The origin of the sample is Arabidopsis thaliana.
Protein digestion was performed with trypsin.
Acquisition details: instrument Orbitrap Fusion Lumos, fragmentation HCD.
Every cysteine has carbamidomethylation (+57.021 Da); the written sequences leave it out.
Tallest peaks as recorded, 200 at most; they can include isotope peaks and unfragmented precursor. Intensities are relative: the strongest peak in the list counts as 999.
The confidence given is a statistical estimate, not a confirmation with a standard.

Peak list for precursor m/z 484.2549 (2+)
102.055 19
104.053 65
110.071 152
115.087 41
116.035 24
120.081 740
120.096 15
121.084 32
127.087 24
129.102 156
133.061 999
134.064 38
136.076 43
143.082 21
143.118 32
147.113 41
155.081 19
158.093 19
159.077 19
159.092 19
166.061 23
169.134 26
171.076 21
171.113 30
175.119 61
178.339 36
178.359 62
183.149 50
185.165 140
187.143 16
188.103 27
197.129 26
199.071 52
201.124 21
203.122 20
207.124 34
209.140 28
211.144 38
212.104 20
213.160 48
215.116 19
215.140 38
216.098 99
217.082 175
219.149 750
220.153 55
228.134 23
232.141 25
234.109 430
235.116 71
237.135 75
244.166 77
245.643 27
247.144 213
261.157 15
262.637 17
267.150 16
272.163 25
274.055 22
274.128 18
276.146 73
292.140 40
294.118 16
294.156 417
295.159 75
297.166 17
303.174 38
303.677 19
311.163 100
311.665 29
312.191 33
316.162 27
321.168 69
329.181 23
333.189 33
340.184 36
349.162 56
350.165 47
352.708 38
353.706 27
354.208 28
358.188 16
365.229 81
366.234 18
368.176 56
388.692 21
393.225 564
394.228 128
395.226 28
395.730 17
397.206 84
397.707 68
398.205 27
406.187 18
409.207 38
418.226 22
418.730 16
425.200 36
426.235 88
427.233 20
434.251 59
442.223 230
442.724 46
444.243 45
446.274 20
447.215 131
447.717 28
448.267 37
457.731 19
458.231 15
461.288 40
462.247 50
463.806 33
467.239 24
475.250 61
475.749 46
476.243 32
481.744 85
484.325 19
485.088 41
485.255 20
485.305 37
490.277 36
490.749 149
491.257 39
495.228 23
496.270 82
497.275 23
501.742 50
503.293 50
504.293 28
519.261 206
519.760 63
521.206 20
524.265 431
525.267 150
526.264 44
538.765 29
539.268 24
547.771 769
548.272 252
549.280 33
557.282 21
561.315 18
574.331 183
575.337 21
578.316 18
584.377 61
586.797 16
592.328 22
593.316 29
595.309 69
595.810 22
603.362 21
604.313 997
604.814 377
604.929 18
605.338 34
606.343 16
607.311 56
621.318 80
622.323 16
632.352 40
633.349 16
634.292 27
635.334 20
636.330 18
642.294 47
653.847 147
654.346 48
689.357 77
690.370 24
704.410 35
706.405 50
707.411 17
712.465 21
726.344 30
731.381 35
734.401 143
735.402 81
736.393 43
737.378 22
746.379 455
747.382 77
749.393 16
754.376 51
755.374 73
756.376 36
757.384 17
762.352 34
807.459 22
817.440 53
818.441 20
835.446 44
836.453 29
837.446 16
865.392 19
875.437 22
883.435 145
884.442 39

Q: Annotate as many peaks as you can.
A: 133.06 -> y1 | 393.23 -> b4 | 524.27 -> b5 | 234.11 -> y2 | 294.16 -> b3 | 217.08 -> y2-NH3 | 129.10 -> a2 | 110.07 -> immonium H | 525.27 -> b5 isotope | 734.40 -> b7 | 394.23 -> b4 isotope | 311.16 -> b6²⁺ | 216.10 -> y2-H2O | 426.24 -> y4-H2O | 397.21 -> y7-H2O²⁺ | 496.27 -> a5 | 735.40 -> b7 isotope | 365.23 -> a4 | 621.32 -> b6 | 295.16 -> b3 isotope | 276.15 -> b3-H2O | 397.71 -> y7-H2O²⁺ isotope | 104.05 -> immonium M | 475.25 -> p-H2O²⁺ | 368.18 -> int(HVM) | 817.44 -> b8-H2O | 706.41 -> a7 | 475.75 -> p-H2O²⁺ isotope | 444.24 -> y4 | 835.45 -> b8 | 134.06 -> y1 isotope | 312.19 -> int(PLT) | 836.45 -> b8 isotope | 311.67 -> b6²⁺ isotope | 398.21 -> y7-H2O²⁺ 2nd isotope | 116.04 -> y1-NH3 | 329.18 -> y3-H2O | 497.28 -> a5 isotope | 807.46 -> a8 | 418.23 -> b8²⁺ | 818.44 -> b8-H2O isotope | 366.23 -> a4 isotope | 707.41 -> a7 isotope | 262.64 -> b5²⁺ | 622.32 -> b6 isotope | 418.73 -> b8²⁺ isotope

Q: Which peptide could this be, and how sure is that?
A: GVHVMPLTN (secure)

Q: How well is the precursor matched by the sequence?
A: The deviation from the calculated m/z of 484.2551 is -0.5 ppm.